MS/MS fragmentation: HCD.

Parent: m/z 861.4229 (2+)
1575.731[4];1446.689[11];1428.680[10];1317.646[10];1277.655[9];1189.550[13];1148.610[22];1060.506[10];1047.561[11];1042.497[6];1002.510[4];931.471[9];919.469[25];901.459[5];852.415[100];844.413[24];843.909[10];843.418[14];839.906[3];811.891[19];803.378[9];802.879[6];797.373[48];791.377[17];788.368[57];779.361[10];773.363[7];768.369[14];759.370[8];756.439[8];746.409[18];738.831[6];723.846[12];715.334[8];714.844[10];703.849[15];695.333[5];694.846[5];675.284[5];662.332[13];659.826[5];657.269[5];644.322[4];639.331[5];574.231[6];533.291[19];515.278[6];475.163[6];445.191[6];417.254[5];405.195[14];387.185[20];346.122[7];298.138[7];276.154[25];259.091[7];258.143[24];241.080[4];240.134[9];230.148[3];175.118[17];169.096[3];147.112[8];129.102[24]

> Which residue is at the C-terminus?
Residue: lysine (K).

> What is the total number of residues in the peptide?
Residues: 14.

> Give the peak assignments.
y1-H2O+ 129.102, y1+ 147.112, b2-H2O+ 169.096, int TK 230.148, int EE-H2O 241.080, y2-H2O+ 258.143, int EE 259.091, y2+ 276.154, b3-H2O+ 298.138, int SEE 346.122, y3-H2O+ 387.185, y3+ 405.195, b4+ 445.191, int SEEE 475.163, y4-H2O+ 515.278, y4+ 533.291, b5+ 574.231, y10++ 639.331, y5-H2O+ 644.322, b6-H2O+ 657.269, y5+ 662.332, b6+ 675.284, y11-H2O++ 694.846, y11-NH3++ 695.333, y11++ 703.849, b12-H2O++ 714.844, b12-NH3++ 715.334, b12++ 723.846, y12-H2O++ 759.370, y12++ 768.369, y6-H2O+ 773.363, b13-H2O++ 779.361, b13++ 788.368, y6+ 791.377, y13-H2O++ 802.879, b7+ 803.378, y13++ 811.891, p-H2O++ 852.415, y7-H2O+ 901.459, y7+ 919.469, b8+ 931.471, b9-H2O+ 1042.497, y8+ 1047.561, b9+ 1060.506, y9+ 1148.610, b10+ 1189.550, y10+ 1277.655, b11+ 1317.646, b12-H2O+ 1428.680, b12+ 1446.689, b13+ 1575.731

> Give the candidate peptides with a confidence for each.
1) VSEEETKKEEKEEK 99%

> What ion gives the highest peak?
The annotation at m/z 852.415 is p-H2O++, which stands for the whole peptide after loss of water.